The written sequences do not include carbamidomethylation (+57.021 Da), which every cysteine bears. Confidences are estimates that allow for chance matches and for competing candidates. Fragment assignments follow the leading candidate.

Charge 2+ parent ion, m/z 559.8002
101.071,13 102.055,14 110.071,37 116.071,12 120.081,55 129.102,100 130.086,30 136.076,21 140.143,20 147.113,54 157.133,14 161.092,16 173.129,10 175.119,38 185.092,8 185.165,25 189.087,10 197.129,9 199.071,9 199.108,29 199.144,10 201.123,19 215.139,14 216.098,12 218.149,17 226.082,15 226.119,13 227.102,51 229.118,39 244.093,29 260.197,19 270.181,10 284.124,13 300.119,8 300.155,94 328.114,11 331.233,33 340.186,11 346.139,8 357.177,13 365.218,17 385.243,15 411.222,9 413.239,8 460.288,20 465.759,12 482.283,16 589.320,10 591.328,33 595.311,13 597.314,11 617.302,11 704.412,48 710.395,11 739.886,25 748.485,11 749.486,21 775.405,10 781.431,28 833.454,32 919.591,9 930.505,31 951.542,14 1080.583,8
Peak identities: y1 (175.12), y4 (460.29), y5 (591.33), y6 (704.41), y7 (833.45), y8 (930.51), y8++ (465.76), b2 (189.09), a2 (161.09), immonium E (102.06)
Top hit: TSPELMALTR (prob. 99%)
PTMs: none | Chemical formula: C47H83N13O16S | Theoretical neutral mass: 1117.5801 Da | Explained intensity: 18% | Bonds covered: 6 of 9 | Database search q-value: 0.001 | Cleavage: one end was not made by the enzyme | Residues the ladder does not order: T1-S2, A7-T9

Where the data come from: Cleaved with trypsin. The spectra were recorded on Q Exactive HF-X.